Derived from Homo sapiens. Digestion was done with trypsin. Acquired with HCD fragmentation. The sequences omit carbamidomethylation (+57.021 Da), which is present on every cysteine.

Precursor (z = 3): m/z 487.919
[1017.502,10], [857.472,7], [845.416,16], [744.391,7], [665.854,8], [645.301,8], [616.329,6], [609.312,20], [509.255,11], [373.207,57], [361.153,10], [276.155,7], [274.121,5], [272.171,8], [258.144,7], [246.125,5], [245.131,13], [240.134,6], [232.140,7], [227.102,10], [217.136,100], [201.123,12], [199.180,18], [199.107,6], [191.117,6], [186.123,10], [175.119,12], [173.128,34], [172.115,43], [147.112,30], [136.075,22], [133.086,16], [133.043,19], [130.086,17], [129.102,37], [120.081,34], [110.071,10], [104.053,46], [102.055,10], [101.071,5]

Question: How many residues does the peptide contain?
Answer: The peptide is 12 residues long.

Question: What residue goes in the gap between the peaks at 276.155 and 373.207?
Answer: Spacing 97.052 -> proline (P), residue mass 97.053.

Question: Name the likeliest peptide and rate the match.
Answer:
1) MISLCLQKDPEK (99%)

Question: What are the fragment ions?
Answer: 147.112: y1; 276.155: y2; 373.207: y3; 616.329: y5; 744.391: y6; 857.472: y7; 1017.502: y8; 509.255: y8++; 609.312: y10++; 665.854: y11++; 245.131: b2; 129.102: y1-H2O; 130.086: y1-NH3; 258.144: y2-H2O; 217.136: a2; 173.128: int(IS-CO); 199.107: int(PE-CO); 201.123: int(IS); 227.102: int(PE); 246.125: int(LC-CO); 274.121: int(LC); 361.153: int(SLC); 101.071: immonium Q; 102.055: immonium E; 104.053: immonium M; 133.043: immonium C(cam)